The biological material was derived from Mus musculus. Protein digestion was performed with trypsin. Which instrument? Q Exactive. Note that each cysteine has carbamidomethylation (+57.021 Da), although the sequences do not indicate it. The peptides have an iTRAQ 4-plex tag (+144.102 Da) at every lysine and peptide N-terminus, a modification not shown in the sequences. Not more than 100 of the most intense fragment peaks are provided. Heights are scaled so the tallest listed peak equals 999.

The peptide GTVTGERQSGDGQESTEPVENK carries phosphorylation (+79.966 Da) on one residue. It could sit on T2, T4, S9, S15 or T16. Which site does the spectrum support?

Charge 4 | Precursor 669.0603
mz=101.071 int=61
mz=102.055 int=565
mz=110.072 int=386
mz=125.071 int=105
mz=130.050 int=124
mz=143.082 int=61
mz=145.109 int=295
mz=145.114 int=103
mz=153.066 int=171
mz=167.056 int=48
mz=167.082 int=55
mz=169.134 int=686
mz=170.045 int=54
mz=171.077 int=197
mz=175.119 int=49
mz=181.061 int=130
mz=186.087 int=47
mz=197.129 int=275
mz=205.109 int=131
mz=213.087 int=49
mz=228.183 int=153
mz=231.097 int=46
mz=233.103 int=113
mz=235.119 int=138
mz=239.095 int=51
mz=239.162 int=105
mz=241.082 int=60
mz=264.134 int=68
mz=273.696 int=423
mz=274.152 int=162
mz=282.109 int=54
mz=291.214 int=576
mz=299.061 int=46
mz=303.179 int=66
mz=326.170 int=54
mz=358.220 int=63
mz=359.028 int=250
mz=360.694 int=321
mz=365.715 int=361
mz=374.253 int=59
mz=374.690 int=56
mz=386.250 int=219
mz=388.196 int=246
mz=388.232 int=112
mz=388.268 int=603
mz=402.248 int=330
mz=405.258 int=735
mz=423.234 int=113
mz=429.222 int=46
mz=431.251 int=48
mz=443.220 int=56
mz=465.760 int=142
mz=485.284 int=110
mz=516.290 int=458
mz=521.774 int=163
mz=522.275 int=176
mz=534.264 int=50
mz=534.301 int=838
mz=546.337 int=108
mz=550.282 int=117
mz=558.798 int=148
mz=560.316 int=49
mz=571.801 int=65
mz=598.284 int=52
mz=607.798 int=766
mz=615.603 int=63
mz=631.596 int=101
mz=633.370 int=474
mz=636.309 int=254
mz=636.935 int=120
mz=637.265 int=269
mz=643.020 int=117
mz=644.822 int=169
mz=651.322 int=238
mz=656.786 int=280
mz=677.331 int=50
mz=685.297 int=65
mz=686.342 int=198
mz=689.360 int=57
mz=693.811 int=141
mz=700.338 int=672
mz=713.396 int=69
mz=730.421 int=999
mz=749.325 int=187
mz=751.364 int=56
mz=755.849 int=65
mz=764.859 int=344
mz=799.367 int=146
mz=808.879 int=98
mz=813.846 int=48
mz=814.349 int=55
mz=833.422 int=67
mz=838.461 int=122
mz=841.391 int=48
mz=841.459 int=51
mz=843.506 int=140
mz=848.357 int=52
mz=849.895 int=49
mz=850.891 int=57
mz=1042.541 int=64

S9 accounts for b7(2+) at 423.234, b5 at 560.316 and b6 at 689.360, which T4 cannot do. When tested against b11(2+) at 656.786, b12(2+) at 685.297 and b13(2+) at 749.325, the placement at S9 holds and the placement at S15 does not. Checked against b2 at 303.179, b3 at 402.248 and b7(2+) at 423.234: S9 fits, no fit for T2. The location is S9: GTVTGERQS[Phospho]GDGQESTEPVENK.

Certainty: 98%
Peak identities: 291.214: y1, 405.258: y2, 534.301: y3, 633.370: y4, 730.421: y5, 365.715: y5(2+), 303.179: b2, 402.248: b3, 560.316: b5, 689.360: b6, 423.234: b7(2+), 656.786: b11(2+), 685.297: b12(2+), 749.325: b13(2+), 813.846: b14(2+), 388.232: y2-NH3, 516.290: y3-H2O, 713.396: y5-NH3, 841.459: y6-H2O, 485.284: b4-H2O, 1042.541: b9-H3PO4, 521.774: b9-H3PO4(2+), 550.282: b10-H3PO4(2+), 607.798: b11-H3PO4(2+), 636.309: b12-H3PO4(2+), 700.338: b13-H3PO4(2+), 764.859: b14-H3PO4(2+), 848.357: b15-H2O(2+), 374.253: a3, 169.134: internal PV-CO, 186.087: internal GQ, 197.129: internal PV, 213.087: internal TE-H2O, 231.097: internal TE, 326.170: internal EPV, 101.071: immonium Q, 102.055: immonium E, 145.109: whole tag, 522.275: b9-H3PO4(2+) 13C, 814.349: b14(2+) 13C